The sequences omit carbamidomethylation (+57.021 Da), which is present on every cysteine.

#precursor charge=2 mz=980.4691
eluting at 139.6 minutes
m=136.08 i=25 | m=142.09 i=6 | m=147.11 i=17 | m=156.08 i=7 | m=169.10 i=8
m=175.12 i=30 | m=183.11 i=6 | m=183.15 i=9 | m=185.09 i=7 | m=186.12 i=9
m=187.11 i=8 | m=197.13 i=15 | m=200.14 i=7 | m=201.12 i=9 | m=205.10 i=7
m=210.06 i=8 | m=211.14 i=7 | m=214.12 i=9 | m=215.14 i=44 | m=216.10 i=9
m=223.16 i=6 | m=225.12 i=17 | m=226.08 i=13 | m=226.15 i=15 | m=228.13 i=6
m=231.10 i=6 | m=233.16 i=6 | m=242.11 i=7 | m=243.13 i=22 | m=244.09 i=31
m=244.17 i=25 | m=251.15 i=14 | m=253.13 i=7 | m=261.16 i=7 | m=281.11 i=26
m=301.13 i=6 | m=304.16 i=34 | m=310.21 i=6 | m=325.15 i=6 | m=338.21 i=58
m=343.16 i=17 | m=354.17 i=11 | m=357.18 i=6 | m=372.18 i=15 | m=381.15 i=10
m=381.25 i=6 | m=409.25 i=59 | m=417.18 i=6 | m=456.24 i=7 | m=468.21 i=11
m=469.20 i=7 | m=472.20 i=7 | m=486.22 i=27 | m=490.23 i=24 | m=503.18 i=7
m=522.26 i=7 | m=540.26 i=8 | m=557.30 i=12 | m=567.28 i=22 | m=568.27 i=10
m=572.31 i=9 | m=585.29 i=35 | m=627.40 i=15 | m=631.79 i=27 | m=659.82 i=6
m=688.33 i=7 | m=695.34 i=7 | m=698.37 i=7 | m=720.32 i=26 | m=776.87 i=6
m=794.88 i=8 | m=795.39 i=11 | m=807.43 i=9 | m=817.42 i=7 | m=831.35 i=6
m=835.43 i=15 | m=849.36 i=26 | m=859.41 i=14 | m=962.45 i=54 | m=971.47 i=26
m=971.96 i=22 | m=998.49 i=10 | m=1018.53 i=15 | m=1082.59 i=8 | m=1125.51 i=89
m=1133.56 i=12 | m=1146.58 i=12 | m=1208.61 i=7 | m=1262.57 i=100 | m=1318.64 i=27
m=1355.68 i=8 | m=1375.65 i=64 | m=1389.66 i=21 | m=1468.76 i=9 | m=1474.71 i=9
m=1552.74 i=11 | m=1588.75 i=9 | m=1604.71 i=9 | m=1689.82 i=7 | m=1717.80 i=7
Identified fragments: y(1) +R (175.12); y(2) +E (304.16); y(4) +GE (490.23); y(6) +TE (720.32); y(7) +E (849.36); y(8) +L (962.45); y(9) +Y (1125.51); y(10) +H (1262.57); y(10) 2+ (631.79); y(11) +L (1375.65); y(11) 2+ (688.33); y(12) +V (1474.71); y(13) +N (1588.75); y(13) 2+ (794.88); y(14) +E (1717.80); y(14) 2+ (859.41); b(2) +EI (243.13); b(3) +E (372.18); b(4) +N (486.22); b(5) +V (585.29); b(6) +L (698.37); b(7) +H (835.43); b(8) +Y (998.49); y(7)-H2O (831.35); b(2)-H2O (225.12); b(3)-H2O (354.17); b(4)-H2O (468.21); b(5)-H2O (567.28); b(5)-NH3 (568.27); b(7)-H2O (817.42); a(2) (215.14); a(5) (557.30); a(7) (807.43); precursor-H2O 2+ (971.47); precursor-NH3 2+ (971.96); int NV-CO (186.12); int NV (214.12); int EN-CO (216.10); int LH-CO (223.16); int EN-H2O (226.08); int ET (231.10); int EN (244.09); int LH (251.15); int ENV-H2O (325.15); int ENV (343.16); int IEN (357.18); int IENV (456.24); Y immonium (136.08); y(13) 2+ 13C (795.39)
Sequence: EIENVLHYLETEGEER (near certain)
Elemental formula: C84H130N22O32
Error: +0.8 ppm
Matched intensity: 63%
Backbone bonds with an ion: 12 of 15
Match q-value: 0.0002
Protein match: Laminin-like protein lam-2 (lam-2, Q18823)
Location: 1162-1177
Precursor neutral mass: 1958.924 Da
Order not fixed by the main ion series: E1-I2, T11-E12, G13-E14

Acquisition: Species in the dataset: Caenorhabditis elegans and Homo sapiens. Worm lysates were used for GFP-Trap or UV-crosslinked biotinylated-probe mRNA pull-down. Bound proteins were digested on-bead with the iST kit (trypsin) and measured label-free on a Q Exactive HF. The peptides come from proteins digested with trypsin. The spectra come from Q Exactive HF, and fragmentation was by HCD.